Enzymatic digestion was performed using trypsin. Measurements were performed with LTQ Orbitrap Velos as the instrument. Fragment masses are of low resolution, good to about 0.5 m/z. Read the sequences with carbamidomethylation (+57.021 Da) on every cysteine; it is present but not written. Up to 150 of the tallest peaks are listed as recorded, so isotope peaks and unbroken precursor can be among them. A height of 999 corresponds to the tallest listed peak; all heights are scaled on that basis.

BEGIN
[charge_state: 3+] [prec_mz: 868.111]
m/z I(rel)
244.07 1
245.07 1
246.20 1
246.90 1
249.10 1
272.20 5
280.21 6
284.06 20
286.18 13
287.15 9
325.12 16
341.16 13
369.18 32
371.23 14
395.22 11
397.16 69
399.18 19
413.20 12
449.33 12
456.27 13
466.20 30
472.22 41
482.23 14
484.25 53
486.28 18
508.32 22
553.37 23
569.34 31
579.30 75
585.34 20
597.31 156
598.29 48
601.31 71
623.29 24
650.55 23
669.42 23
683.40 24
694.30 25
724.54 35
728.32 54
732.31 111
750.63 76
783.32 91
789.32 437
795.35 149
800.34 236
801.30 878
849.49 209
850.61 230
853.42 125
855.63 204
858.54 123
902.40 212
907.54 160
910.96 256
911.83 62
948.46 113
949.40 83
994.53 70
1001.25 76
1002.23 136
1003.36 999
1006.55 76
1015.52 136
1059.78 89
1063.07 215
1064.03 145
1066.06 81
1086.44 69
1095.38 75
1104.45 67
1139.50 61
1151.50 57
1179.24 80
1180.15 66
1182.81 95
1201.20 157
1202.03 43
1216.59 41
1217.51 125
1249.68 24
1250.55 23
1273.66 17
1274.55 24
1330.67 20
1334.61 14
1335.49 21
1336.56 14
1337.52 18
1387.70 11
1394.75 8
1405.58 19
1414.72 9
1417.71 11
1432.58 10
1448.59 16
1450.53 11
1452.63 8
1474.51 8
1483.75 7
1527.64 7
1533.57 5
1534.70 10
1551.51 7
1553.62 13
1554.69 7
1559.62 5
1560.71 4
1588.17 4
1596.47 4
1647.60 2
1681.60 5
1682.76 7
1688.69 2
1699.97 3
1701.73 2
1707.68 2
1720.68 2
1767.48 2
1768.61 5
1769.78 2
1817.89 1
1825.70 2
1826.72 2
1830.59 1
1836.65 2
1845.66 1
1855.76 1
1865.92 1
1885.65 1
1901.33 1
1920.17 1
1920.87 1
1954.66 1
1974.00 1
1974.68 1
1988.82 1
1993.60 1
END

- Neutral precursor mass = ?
  2601.311 Da, which is the difference m/z − 1.00728 multiplied by 3.

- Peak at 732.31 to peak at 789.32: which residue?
  Spacing 57.01 -> glycine (G), residue mass 57.02.

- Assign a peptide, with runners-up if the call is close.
  * LSPDAIPGK(+4)WTSQDSLLGMEFSGR(+6) | 99%

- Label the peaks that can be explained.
  y_4 at 472.22 | y_5 at 601.31 | y_6 at 732.31 | y_7 at 789.32 | y_8 at 902.40 | y_9 at 1015.52 | y_9^2+ at 508.32 | y_11 at 1217.51 | y_18^2+ at 1003.36 | y_18^3+ at 669.42 | y_19^2+ at 1059.78 | y_22^3+ at 801.30 | b_5 at 484.25 | b_6 at 597.31 | b_7 at 694.30 | b_17^2+ at 907.54 | b_20^2+ at 1066.06 | b_21^2+ at 1139.50 | b_22^2+ at 1182.81 | y_18-H2O^2+ at 994.53 | y_20-H2O^2+ at 1086.44 | b_5-H2O at 466.20 | b_6-H2O at 579.30 | a_6 at 569.34 | b_6 isotope at 598.29

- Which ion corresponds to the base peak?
  That peak, m/z 1003.36, is y_18^2+: the last 18 residues (PGKWTSQDSLLGMEFSGR), charge 2+.

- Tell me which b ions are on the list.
  b5, b6, b7, b17, b20, b21 and b22.